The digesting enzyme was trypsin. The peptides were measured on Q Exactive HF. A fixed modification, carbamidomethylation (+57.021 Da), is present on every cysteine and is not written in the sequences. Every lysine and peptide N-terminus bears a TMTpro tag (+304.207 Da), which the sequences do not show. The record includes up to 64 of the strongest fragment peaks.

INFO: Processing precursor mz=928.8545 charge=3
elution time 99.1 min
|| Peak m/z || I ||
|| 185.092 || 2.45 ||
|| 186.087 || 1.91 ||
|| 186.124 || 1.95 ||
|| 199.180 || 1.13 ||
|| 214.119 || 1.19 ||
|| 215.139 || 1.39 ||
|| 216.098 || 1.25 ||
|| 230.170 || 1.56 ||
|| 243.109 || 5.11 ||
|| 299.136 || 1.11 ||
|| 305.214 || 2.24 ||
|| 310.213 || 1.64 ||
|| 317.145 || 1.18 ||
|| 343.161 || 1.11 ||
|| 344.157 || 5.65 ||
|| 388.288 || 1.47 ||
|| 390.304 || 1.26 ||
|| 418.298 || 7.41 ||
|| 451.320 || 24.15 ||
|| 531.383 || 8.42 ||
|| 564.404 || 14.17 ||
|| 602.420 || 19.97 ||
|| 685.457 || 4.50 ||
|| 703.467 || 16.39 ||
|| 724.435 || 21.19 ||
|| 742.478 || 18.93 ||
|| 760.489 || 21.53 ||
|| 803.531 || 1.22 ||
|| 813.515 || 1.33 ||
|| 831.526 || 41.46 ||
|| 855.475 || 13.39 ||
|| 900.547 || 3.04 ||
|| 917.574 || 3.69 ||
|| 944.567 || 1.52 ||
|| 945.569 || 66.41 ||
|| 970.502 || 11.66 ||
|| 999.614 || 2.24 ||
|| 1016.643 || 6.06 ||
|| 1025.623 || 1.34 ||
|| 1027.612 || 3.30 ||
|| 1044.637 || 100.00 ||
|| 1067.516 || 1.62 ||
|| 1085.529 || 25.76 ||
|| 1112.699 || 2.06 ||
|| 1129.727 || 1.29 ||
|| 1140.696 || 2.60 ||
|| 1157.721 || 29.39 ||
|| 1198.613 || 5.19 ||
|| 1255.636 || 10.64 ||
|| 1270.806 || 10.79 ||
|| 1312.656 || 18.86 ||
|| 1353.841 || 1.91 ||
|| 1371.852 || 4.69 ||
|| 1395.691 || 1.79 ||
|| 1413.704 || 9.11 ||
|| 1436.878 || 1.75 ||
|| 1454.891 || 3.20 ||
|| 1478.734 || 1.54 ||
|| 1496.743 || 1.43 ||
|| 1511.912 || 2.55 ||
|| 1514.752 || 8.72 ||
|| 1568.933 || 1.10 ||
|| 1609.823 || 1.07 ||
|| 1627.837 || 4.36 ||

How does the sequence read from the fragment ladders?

The neutral mass calculated from the precursor m/z 928.8545 and charge 3+ is 2783.542 Da.

For the y series, read from the C-terminus and start from water plus a proton (19.018):
y1 451.320: +432.302 = K(+304.21)
y2 564.404: +113.084 = L/I
y3 724.435: +160.031 = C(+57.02)
y4 855.475: +131.040 = M
y5 970.502: +115.027 = D
y6 1085.529: +115.027 = D
y7 1198.613: +113.084 = L/I
y8 1255.636: +57.023 = G
y9 1312.656: +57.020 = G
y10 1413.704: +101.048 = T
y11 1514.752: +101.048 = T
y12 1627.837: +113.085 = L/I
MH+ - last y ion: 1156.71 = an unassigned stretch

Reading the b ions from the N-terminus, with a proton (1.007) as the start:
b1 418.298: +417.291 = L/I with the terminal +304.21
b2 531.383: +113.085 = L/I
b3 602.420: +71.037 = A
b4 703.467: +101.047 = T
b5 760.489: +57.022 = G
b6 831.526: +71.037 = A
b7 945.569: +114.043 = N
b8 1044.637: +99.068 = V
b9 1157.721: +113.084 = L/I
b10 1270.806: +113.085 = L/I
b11 1371.852: +101.046 = T

The peptide ILATGANVILTTGGIDDMCLK is the match, with a theoretical mass of 2783.542 Da. Caveat: nothing in these steps tells L from I.

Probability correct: 0.99
Explained peaks: 1044.64: b(8), 945.57: b(7), 831.53: b(6), 1157.72: b(9), 1085.53: y(6), 451.32: y(1), 760.49: b(5), 724.44: y(3), 602.42: b(3), 742.48: b(5)-H2O, 1312.66: y(9), 703.47: b(4), 564.40: y(2), 855.48: y(4), 970.50: y(5), 1270.81: b(10), 1255.64: y(8), 1413.70: y(10), 1514.75: y(11), 531.38: b(2), 418.30: b(1), 1016.64: a(8), 344.16: internal-TGAN, 1198.61: y(7), 243.11: internal-GAN, 1371.85: b(11), 685.46: b(4)-H2O, 1627.84: y(12), 917.57: a(7), 1027.61: b(8)-NH3, 1454.89: b(12)-H2O, 1140.70: b(9)-NH3, 1511.91: b(13)-H2O, 305.21: whole tag, 186.12: internal-NV-CO, 1353.84: b(11)-H2O, 186.09: internal-AN, 1395.69: y(10)-H2O, 1067.52: y(6)-H2O, 1496.74: y(11)-H2O, 215.14: internal-LT, 813.52: b(6)-H2O, 1129.73: a(9), 390.30: a(1), 216.10: internal-TGG, 803.53: a(6), 214.12: internal-NV, 317.15: internal-TTGG, 343.16: internal-GGID, 1568.93: b(14)-H2O, 1609.82: y(12)-H2O